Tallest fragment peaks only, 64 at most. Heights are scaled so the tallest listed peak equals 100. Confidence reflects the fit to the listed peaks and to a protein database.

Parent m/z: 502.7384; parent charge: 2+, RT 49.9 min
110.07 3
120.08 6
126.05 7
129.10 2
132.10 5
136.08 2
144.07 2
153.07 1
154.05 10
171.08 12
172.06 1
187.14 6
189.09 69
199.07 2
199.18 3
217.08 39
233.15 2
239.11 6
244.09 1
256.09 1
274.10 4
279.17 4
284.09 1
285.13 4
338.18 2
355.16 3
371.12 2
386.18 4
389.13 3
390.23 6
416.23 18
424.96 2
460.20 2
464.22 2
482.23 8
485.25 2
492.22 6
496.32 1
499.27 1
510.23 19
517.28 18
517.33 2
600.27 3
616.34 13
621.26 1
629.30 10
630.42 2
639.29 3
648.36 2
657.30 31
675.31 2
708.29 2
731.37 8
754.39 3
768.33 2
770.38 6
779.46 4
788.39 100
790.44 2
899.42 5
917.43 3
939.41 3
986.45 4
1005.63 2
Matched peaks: 132.10 = y1+ | 279.17 = y2+ | 416.23 = y3+ | 517.28 = y4+ | 616.34 = y5+ | 731.37 = y6+ | 788.39 = y7+ | 917.43 = y8+ | 217.08 = b2+ | 274.10 = b3+ | 389.13 = b4+ | 499.27 = y4-H2O+ | 770.38 = y7-H2O+ | 899.42 = y8-H2O+ | 199.07 = b2-H2O+ | 256.09 = b3-H2O+ | 371.12 = b4-H2O+ | 708.29 = b7-H2O+ | 189.09 = a2+ | 239.11 = internal TH | 285.13 = internal HF | 338.18 = internal VTH | 386.18 = internal THF | 485.25 = internal VTHF | 110.07 = immonium H | 120.08 = immonium F
Top hit: SEGDVTHFI - near certain, 99%
Mods: none
Elemental formula: C44H65N11O16
Monoisotopic mass: 1003.4611 Da
Matched intensity: 65%
Bond coverage: 8 of 8
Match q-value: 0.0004
Protein: AP-1 complex subunit gamma-like 2 (AP1G2, O75843)
Precursor neutral mass: 1003.462 Da
Order not fixed by the main ion series: none

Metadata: Species sampled: Homo sapiens. Conditions of this sample: strain: C8166; material: T cell line cells; treatment: HIV-1 IIIB infection; extract: HLA class I-bound peptides (W6/32 immunoprecipitation). Take into account that no protease digestion was applied to these peptides. The mass spectrometer was Orbitrap Fusion Lumos.